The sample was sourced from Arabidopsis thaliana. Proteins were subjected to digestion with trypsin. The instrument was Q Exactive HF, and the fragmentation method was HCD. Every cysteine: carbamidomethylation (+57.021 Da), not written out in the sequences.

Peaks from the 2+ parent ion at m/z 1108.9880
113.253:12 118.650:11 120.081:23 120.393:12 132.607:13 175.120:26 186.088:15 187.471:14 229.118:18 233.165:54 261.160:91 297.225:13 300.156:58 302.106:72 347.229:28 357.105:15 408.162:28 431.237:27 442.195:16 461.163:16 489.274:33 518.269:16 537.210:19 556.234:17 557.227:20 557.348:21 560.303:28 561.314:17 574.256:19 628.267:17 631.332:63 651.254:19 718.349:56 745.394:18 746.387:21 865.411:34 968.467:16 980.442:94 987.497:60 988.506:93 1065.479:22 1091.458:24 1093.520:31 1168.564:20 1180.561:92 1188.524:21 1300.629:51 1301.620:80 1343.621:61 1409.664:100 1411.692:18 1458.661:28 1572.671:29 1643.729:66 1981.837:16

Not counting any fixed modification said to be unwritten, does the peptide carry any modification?
No modification to report.

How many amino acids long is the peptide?
Peptide length = 21 residues.

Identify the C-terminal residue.
Arginine (R).

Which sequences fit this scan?
* NSGDSLANDYSIDFSAEANAR (0.99)

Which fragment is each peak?
y1 (175.120), y4 (431.237), y7 (718.349), y8 (865.411), y9 (980.442), y10 (1093.520), y11 (1180.561), y12 (1343.621), y13 (1458.661), y15 (1643.729), b5 (461.163), b4-NH3 (357.105), b6-H2O (556.234), b6-NH3 (557.227), imm(F) (120.081)

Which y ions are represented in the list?
y1, y4, y7, y8, y9, y10, y11, y12, y13 and y15.